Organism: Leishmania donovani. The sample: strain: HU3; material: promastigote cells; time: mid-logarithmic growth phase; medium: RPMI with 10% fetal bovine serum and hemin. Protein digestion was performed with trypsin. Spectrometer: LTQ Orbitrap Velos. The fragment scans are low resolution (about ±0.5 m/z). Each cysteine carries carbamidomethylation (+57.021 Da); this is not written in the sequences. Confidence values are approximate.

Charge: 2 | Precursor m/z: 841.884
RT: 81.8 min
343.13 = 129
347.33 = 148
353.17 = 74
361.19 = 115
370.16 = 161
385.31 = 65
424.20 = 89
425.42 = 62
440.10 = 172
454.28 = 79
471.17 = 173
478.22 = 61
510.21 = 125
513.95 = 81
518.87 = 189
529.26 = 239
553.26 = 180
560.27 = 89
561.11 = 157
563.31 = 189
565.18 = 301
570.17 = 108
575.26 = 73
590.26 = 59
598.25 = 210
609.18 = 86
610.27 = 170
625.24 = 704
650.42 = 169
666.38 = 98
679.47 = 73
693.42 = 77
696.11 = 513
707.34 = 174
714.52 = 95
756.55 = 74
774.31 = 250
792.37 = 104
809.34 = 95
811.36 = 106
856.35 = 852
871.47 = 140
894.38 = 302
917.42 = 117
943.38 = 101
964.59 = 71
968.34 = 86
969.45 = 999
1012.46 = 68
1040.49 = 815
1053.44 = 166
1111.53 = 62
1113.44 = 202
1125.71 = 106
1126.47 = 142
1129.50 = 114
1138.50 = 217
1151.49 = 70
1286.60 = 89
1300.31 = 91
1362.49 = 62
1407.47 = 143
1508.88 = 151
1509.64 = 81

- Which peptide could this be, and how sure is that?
  - ESGPSNAAICDAYATR - high

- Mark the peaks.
  969.45 -> y(8) | 856.35 -> y(7) | 1040.49 -> y(9) | 625.24 -> b(7)-H2O | 696.11 -> y(6) | 563.31 -> y(5)-H2O | 440.10 -> b(5)-H2O | 1508.88 -> b(15) | 347.33 -> y(3) | 1407.47 -> b(14) | 343.13 -> a(4) | 510.21 -> y(4) | 714.52 -> b(8) | 809.34 -> b(9)-H2O | 353.17 -> b(4)-H2O | 679.47 -> y(6)-NH3 | 1111.53 -> y(10)

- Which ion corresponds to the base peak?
  m/z 969.45 is y(8): the last 8 residues (ICDAYATR), charge 1+.

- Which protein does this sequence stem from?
  Cysteine peptidase, Clan CA, family C51, putative (LDBPK_333000, E9BPN8), residues 72 to 87; number of other genes with the same peptide: 3.